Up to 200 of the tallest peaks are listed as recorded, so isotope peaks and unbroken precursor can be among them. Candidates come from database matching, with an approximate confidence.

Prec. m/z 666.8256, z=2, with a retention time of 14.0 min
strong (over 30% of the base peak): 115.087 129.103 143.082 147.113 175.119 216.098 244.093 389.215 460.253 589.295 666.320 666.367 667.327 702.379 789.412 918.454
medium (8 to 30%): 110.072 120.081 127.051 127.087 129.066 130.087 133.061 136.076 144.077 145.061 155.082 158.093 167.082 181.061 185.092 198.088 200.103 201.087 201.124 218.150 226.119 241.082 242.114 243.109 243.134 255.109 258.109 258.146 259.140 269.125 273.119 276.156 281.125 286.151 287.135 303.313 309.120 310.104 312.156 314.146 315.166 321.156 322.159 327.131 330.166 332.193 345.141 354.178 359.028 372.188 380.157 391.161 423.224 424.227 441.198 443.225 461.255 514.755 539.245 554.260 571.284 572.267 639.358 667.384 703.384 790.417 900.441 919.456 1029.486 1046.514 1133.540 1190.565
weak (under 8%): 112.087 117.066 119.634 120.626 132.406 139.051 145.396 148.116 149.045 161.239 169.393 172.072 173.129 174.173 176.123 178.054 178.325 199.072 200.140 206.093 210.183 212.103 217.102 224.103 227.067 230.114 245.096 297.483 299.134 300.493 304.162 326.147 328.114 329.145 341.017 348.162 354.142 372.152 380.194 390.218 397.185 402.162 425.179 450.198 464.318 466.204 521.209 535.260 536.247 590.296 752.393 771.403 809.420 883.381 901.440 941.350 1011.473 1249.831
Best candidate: AAGSQESLEAGNAK [99%]
PTMs: none; Molecular formula: C53H89N17O23; Intensity explained: 58%; Cleavages seen: 12 of 13; From protein: Sister chromatid cohesion protein PDS5 homolog A (Pds5a, Q6A026); Position in protein: 1297-1310; Precursor neutral mass: 1331.637 Da; Residues whose order the peaks leave open: none
Labelled peaks: 115.087 = a2, 117.066 = int(GS-CO), 127.051 = int(GS-H2O), 129.066 = int(AG), 129.103 = y1-H2O, 130.087 = y1-NH3, 143.082 = b2, 144.077 = int(GN-CO), 145.061 = int(GS), 147.113 = y1, 148.116 = y1 M+1, 172.072 = int(GN), 198.088 = int(SQ-H2O), 200.103 = b3, 200.140 = y2-H2O, 201.087 = int(EA), 201.124 = y2-NH3, 216.098 = int(SQ), 217.102 = int(SQ) M+1, 218.150 = y2, 230.114 = int(QE-CO), 243.109 = int(AGN), 243.134 = int(LE), 255.109 = int(GSQ-H2O), 258.109 = int(QE), 259.140 = a4, 269.125 = b4-H2O, 273.119 = int(GSQ), 287.135 = b4, 312.156 = int(ESL-H2O), 314.146 = int(AGNA), 315.166 = y3-NH3, 327.131 = int(SQE-H2O), 330.166 = int(ESL), 332.193 = y3, 345.141 = int(SQE), 372.152 = int(EAGN), 372.188 = y4-NH3, 389.215 = y4, 390.218 = y4 M+1, 397.185 = b5-H2O, 402.162 = int(GSQE), 443.225 = y5-NH3, 460.253 = y5, 461.255 = y5 M+1, 514.755 = y10-H2O++, 571.284 = y6-H2O, 572.267 = y6-NH3, 589.295 = y6, 590.296 = y6 M+1, 702.379 = y7, 703.384 = y7 M+1, 771.403 = y8-H2O, 789.412 = y8, 790.417 = y8 M+1, 900.441 = y9-H2O, 901.440 = y9-H2O M+1, 918.454 = y9, 919.456 = y9 M+1, 1029.486 = y10-NH3, 1046.514 = y10, 1133.540 = y11, 1190.565 = y12

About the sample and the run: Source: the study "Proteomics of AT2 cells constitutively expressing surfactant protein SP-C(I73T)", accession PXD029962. Organism(s): Mus musculus. Conditions of this sample: strain: C57BL/6J; material: isolated lung alveolar type 2 cells; genotype: Sftpc I73T knock-in with Emc3 deletion in AT2 cells (I73T/CreERT;Emc3 flox/flox). The digesting enzyme was trypsin. Mass spectrometer Q Exactive HF, fragmentation HCD.